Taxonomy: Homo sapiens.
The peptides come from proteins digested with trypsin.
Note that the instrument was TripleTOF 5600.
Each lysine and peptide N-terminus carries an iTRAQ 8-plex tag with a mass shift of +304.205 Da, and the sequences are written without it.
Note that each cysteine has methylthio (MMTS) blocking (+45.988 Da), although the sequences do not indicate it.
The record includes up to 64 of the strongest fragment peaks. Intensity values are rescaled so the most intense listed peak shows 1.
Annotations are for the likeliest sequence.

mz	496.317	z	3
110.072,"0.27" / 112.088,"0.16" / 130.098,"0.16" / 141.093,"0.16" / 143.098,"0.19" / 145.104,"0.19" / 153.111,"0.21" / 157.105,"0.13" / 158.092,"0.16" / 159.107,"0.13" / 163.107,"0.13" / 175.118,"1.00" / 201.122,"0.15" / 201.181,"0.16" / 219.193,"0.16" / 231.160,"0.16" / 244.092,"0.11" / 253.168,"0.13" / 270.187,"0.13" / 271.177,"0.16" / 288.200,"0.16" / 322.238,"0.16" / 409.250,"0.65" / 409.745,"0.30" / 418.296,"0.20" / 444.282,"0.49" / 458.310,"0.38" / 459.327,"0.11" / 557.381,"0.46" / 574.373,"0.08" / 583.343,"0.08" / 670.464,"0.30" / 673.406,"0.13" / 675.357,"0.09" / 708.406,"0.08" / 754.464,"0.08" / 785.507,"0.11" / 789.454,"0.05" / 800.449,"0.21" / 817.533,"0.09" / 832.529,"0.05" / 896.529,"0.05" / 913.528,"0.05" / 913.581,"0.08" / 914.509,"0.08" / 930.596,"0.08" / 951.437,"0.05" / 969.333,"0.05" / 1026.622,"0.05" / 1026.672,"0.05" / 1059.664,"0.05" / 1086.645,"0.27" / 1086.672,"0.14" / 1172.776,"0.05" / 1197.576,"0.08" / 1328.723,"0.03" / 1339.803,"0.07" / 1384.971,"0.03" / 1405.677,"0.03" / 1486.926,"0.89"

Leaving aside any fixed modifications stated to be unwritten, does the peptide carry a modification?
None.

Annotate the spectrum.
- y1, 175.118
- precursor, 1486.926
- b4++, 409.250
- y5, 557.381
- y4, 458.310
- y6, 670.464
- b7, 1086.645
- b4-NH3, 800.449
- y1-NH3, 158.092
- y2-NH3, 271.177
- immonium R-NH3, 112.088
- b1++, 231.160
- y2, 288.200
- y9, 1026.622
- y8-NH3, 896.529
- y8, 913.528

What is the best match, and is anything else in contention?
{"RIQDIVGILR": "99%"}

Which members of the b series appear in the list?
b1, b4 and b7.